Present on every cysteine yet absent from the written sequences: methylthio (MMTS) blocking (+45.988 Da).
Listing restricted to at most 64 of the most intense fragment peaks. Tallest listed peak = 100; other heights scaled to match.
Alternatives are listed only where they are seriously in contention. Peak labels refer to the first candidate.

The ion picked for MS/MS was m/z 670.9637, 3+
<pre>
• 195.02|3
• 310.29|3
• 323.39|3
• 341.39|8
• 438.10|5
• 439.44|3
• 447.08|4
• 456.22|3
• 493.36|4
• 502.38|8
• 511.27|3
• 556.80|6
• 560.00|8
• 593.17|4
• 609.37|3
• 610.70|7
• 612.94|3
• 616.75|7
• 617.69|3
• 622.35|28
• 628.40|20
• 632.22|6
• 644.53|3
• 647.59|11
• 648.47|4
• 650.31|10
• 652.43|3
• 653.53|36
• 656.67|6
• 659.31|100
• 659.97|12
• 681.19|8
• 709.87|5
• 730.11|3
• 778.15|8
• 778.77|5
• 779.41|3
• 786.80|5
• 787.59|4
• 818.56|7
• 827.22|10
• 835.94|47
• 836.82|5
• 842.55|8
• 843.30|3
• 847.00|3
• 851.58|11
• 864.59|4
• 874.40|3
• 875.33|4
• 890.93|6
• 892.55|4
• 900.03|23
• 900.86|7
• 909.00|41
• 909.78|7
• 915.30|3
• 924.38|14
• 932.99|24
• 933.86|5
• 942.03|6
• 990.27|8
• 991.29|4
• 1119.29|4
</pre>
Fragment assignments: 622.35 (y5); 990.27 (y8 +RPD); 560.00 (y9^2+ +E); 892.55 (b8); 511.27 (b9^2+ +E); 827.22 (b14^2+); 932.99 (b16^2+ +PD); 502.38 (b9-18^2+ or b13^3+); 991.29 (y8 isotope)
Peptide candidates:
  YVRDGGIMERPDNCPDK, 95%
Modifications: only the fixed ones; Formula: C82H131N25O28S3; Calculated mass: 2009.8758 Da; Protein match: receptor protein-tyrosine kinase (BEMITA_LOCUS10167, A0A9P0ACN6); Residues: 1413-1429; Residues whose order the peaks leave open: Y1-M8, R10-D12, N13-C14, P15-D16

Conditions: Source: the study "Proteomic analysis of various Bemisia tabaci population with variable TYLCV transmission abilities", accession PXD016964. The sample was sourced from Bemisia tabaci. Recorded for this sample: material: whole adult insects; medium: cotton seedlings. Proteolytic enzyme: trypsin. Mass spectrometer: LTQ Orbitrap Velos. Fragment m/z values are accurate only to about 0.5.